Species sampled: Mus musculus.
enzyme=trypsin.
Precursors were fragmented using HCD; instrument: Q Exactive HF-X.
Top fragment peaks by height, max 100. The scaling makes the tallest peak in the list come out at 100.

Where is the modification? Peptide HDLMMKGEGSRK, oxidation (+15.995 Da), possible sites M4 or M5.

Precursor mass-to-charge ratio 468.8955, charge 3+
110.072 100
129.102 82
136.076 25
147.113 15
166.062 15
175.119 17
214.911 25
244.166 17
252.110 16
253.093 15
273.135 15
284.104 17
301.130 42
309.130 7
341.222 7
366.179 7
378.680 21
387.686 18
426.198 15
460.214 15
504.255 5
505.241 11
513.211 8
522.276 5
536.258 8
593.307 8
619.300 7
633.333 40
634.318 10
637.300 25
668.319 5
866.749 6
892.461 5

Placement on M4 fits b(4) at 513.211 and y(8) at 892.461; placement on M5 does not. The answer is M4, corresponding to HDLM[+15.9949]MKGEGSRK.

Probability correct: 0.98
Labelled peaks: 110.07 is imm. H | 129.10 is y(1)-H2O | 147.11 is y(1) | 253.09 is b(2) | 366.18 is b(3) | 513.21 is b(4) | 633.33 is y(6) | 634.32 is y(11)²⁺ | 892.46 is y(8)